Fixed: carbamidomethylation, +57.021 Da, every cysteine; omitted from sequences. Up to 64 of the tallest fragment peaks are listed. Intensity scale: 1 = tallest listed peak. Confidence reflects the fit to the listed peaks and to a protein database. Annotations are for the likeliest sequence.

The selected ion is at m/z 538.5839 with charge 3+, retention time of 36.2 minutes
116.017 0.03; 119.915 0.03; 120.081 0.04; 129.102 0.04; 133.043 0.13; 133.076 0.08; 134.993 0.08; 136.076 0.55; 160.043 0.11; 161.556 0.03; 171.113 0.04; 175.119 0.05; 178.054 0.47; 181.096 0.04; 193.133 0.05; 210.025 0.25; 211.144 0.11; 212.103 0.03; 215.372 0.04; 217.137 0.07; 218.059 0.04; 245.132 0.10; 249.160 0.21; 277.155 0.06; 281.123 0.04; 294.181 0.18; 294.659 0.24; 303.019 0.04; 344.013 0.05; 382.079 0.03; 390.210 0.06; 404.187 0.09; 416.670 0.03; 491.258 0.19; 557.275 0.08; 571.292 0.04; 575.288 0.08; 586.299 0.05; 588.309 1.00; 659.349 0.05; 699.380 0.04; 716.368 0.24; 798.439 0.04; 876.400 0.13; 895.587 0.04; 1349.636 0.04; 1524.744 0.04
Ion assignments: 175.119 [y1 +R]; 390.210 [y3 +SQ]; 491.258 [y4 +T]; 588.309 [y5 +P]; 294.659 [y5 2+]; 659.349 [y6 +A]; 716.368 [y7 +G]; 876.400 [y8 +C]; 277.155 [b2 +LY]; 575.288 [b6]; 557.275 [b6-H2O]; 249.160 [a2]; 212.103 [internal-GGP]; 218.059 [internal-CG]; 133.043 [immonium C(cam)]; 136.076 [immonium Y]
Shortlist:
- LYGGPSYCGAPTSQR, 0.99
Molecular formula: C69H104N20O23S
Calculated mass: 1612.7304 Da
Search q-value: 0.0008
Peptide ends: one end was not made by the enzyme
Order not shown by the fragments: L1-Y2, G3-S6, S13-Q14

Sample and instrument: The enzyme used for digestion was trypsin. Tandem mass spectra were obtained on Q Exactive by means of HCD fragmentation.